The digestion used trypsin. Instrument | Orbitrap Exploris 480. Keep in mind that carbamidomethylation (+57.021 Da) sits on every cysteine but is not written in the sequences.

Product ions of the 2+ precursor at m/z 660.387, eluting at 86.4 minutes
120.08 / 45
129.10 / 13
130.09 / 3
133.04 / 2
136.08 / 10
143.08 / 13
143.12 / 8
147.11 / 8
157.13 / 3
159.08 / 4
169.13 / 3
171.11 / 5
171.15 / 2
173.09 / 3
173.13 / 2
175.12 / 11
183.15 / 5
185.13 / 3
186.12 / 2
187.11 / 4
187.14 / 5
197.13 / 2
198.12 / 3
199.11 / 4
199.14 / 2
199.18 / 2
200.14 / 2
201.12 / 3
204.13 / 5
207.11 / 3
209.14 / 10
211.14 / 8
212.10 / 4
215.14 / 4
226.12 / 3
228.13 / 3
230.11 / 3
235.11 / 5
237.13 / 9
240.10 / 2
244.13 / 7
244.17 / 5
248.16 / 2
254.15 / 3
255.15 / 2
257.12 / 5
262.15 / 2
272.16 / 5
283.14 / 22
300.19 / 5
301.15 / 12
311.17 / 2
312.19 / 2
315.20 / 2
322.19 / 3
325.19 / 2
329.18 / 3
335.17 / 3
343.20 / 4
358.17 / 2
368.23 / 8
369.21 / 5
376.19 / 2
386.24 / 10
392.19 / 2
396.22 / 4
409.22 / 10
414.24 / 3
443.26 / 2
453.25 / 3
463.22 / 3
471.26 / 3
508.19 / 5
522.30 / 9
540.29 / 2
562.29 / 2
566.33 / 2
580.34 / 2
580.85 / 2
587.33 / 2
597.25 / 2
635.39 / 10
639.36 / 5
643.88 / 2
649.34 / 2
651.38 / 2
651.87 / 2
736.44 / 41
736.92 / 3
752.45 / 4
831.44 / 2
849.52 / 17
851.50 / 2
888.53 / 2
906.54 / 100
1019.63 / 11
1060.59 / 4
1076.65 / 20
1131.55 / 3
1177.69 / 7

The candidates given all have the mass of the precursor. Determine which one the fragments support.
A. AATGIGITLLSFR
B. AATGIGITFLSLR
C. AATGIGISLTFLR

It's A: AATGIGITLLSFR.

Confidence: 99%
Peaks accounted for:
* 120.08 = F immonium
* 143.08 = b2
* 143.12 = int. GI-CO
* 159.08 = int. TG
* 171.11 = int. GI
* 173.09 = int. AT
* 173.13 = int. LS-CO
* 175.12 = y1
* 187.14 = int. IT-CO
* 197.13 = int. IT-H2O
* 201.12 = int. LS
* 207.11 = int. SF-CO
* 212.10 = int. ATG-H2O
* 215.14 = int. IT
* 226.12 = b3-H2O
* 228.13 = int. GIG
* 230.11 = int. ATG
* 235.11 = int. SF
* 244.13 = b3
* 254.15 = int. TGI-H2O
* 272.16 = int. TGI
* 283.14 = b4-H2O
* 301.15 = b4
* 322.19 = y2
* 329.18 = int. TGIG
* 343.20 = int. ATGI
* 386.24 = a5
* 392.19 = y3-NH3
* 409.22 = y3
* 414.24 = b5
* 443.26 = a6
* 453.25 = b6-H2O
* 471.26 = b6
* 522.30 = y4
* 566.33 = b7-H2O
* 580.34 = y11-H2O(2+)
* 580.85 = y11-H2O(2+) M+1
* 635.39 = y5
* 736.44 = y6
* 849.52 = y7
* 888.53 = y8-H2O
* 906.54 = y8
* 1019.63 = y9
* 1076.65 = y10
* 1177.69 = y11